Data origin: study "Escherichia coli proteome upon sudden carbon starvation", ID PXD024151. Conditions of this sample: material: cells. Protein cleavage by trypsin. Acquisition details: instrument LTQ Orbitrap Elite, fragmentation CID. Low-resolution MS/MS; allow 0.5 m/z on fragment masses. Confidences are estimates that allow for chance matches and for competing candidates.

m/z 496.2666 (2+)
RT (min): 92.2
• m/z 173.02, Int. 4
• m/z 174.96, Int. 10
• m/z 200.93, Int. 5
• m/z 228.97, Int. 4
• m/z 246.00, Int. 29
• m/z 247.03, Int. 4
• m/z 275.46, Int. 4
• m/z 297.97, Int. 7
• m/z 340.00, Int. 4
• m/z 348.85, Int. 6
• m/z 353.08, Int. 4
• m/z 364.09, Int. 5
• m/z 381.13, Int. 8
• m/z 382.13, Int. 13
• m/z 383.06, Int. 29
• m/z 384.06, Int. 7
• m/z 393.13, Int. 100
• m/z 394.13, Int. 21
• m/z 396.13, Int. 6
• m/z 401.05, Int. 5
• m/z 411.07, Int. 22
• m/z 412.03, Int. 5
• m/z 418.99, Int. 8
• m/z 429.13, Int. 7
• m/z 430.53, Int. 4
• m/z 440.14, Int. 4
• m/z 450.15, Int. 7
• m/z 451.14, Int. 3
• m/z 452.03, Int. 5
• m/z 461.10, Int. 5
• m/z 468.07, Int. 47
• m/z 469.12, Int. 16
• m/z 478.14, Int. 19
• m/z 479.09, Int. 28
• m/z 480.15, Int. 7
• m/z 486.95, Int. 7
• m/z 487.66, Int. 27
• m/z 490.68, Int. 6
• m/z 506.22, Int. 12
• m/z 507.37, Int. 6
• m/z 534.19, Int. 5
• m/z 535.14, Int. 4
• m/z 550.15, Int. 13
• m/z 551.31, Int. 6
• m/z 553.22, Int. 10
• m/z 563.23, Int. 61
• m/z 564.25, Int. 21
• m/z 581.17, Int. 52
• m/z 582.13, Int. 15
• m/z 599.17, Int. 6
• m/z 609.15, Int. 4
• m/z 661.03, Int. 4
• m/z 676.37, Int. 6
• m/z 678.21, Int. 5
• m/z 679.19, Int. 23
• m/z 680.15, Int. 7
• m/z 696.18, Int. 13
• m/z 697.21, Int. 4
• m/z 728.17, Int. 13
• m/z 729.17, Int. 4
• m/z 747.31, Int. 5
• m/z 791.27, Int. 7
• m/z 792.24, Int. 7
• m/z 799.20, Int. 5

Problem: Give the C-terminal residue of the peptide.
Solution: Arginine, R.

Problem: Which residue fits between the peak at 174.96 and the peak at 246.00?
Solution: The interval measures 71.04 and matches alanine (A), residue mass 71.04.

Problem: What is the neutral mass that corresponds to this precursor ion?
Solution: 990.519 Da, from (m/z − 1.00728) × 2.

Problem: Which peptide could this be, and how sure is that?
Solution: EADLGLFAR (prob. 0.99)

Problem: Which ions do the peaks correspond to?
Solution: 174.96 y1 | 246.00 y2 | 393.13 y3 | 506.22 y4 | 563.23 y5 | 676.37 y6 | 791.27 y7 | 200.93 b2 | 429.13 b4 | 599.17 b6 | 297.97 b3-H2O | 411.07 b4-H2O | 468.07 b5-H2O | 581.17 b6-H2O | 173.02 a2 | 394.13 y3+i | 412.03 b4-H2O+i | 469.12 b5-H2O+i | 564.25 y5+i | 582.13 b6-H2O+i

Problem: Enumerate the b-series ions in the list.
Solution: b2, b4 and b6.

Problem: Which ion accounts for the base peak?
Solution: The ion at m/z 393.13 is y3, corresponding to the last 3 residues (FAR), charge 1+.

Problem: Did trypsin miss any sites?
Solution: No.

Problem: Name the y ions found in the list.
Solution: y1, y2, y3, y4, y5, y6 and y7.